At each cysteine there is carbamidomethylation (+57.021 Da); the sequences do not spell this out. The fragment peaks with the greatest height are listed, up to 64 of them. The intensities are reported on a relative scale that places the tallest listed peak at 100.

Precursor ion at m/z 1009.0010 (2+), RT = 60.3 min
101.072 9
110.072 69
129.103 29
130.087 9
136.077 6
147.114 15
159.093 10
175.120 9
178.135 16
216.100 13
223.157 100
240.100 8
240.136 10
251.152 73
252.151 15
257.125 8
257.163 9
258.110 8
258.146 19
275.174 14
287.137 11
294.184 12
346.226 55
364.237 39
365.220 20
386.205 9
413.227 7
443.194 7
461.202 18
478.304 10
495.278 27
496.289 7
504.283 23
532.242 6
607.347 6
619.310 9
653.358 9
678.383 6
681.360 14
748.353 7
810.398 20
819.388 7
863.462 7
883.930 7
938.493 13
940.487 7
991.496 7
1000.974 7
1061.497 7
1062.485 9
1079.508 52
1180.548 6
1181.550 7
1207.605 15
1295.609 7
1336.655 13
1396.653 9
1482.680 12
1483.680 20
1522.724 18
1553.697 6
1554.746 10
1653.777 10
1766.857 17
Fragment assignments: 147.11 is y1 +K; 275.17 is y2 +Q; 504.28 is y4 +TQ; 619.31 is y5 +D; 748.35 is y6 +E; 819.39 is y7 +A; 1079.51 is y9 +PY; 1207.61 is y10 +K; 1336.66 is y11 +E; 1522.72 is y12 +W; 1653.78 is y13 +M; 1766.86 is y14 +L; 883.93 is y14^2+; 251.15 is b2 +HI; 364.24 is b3 +L; 495.28 is b4 +M; 681.36 is b5 +W; 810.40 is b6 +E; 938.49 is b7 +K; 129.10 is y1-H2O; 130.09 is y1-NH3; 257.16 is y2-H2O; 258.15 is y2-NH3; 386.21 is y3-NH3; 1061.50 is y9-H2O; 1062.49 is y9-NH3; 346.23 is b3-H2O; 223.16 is a2; 257.13 is internal-QQ; 101.07 is Imm-Q; 110.07 is Imm-H; 136.08 is Imm-Y; 159.09 is Imm-W
Best match: HILMWEKPYAEDTQQK
Conf.: confident, 99%
Formula: C91H137N23O27S
Monoisotopic mass: 2015.9775 Da
Precursor error: +4.9 ppm
Share of listed intensity explained: 71%
Backbone bonds with an ion: 12 of 15
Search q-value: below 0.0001
Protein: Holocytochrome c-type synthase (CYT2, Q5AMR8)
Protein positions: 152-167
Observed mass: 2015.987 Da
Looks chimeric with: SSTNAASTNSDDNAAEIAFK [z=2] - 294.18 is y2; 365.22 is y3; 461.20 is b5; 478.30 is y4; 532.24 is b6; 607.35 is y5; 678.38 is y6; 1482.68 is y14

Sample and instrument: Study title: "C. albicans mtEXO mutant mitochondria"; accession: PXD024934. Organism: Candida albicans. The sample: material: isolated mitochondria; extract: FASP trypsin digest. Proteolysis: trypsin. Recorded with HCD fragmentation (instrument: LTQ Orbitrap Elite).